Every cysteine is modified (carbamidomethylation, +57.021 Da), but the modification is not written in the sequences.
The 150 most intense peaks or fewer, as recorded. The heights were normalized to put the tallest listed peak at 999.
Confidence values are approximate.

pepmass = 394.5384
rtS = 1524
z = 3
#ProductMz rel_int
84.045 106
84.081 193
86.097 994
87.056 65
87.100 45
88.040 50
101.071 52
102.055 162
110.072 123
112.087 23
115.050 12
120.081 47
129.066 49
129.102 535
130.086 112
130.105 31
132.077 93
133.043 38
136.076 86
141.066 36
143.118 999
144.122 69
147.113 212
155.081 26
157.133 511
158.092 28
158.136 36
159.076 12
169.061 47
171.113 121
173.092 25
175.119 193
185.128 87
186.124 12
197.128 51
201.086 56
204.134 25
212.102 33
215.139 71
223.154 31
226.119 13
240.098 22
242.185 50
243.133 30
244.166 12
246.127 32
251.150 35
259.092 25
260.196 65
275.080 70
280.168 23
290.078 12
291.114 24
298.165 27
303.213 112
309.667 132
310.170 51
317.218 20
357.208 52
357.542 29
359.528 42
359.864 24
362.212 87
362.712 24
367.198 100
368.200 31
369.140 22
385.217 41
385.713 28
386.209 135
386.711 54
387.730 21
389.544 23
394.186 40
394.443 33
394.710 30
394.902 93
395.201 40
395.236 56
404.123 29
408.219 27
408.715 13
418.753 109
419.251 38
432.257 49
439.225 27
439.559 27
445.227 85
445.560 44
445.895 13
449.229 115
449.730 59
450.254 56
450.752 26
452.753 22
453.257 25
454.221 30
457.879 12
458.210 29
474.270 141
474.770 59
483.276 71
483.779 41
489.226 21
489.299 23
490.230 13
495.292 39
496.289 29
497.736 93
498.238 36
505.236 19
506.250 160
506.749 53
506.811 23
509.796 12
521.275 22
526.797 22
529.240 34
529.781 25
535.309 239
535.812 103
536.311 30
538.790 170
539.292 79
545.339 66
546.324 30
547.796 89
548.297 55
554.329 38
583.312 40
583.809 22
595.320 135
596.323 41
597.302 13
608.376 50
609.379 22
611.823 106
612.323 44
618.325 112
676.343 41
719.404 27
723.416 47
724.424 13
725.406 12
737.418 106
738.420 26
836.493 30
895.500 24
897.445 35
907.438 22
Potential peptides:
#1 GINCELKGYK 99%
Molecular formula: C51H84N14O16S
Error: +2.0 ppm
Intensity explained: 44%
Bonds covered: 7 of 9
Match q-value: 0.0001
Organism: Nasonia vitripennis
Measured neutral mass: 1180.593 Da
Stretches of unproven order: G1-I2, G8-Y9
Identified fragments: 147.11 = y1, 367.20 = y3, 495.29 = y4, 608.38 = y5, 737.42 = y6, 897.45 = y7, 449.23 = y7++, 506.25 = y8++, 171.11 = b2, 129.10 = y1-H2O, 130.09 = y1-NH3, 719.40 = y6-H2O, 497.74 = y8-NH3++, 143.12 = a2, 404.12 = internal NCE, 84.05 = immonium E-H2O, 84.08 = immonium K-NH3, 86.10 = immonium L/I, 87.06 = immonium N, 102.06 = immonium E, 133.04 = immonium C(cam), 136.08 = immonium Y, 87.10 = immonium L/I isotope, 130.11 = y1-H2O isotope, 144.12 = a2 isotope, 368.20 = y3 isotope, 449.73 = y7++ isotope, 498.24 = y8-NH3++ isotope, 506.75 = y8++ isotope, 609.38 = y5 isotope, 738.42 = y6 isotope

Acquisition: In terms of species, the sample is from Nasonia vitripennis. Proteolysis was carried out with trypsin. Measurements were performed with Q Exactive HF as the instrument.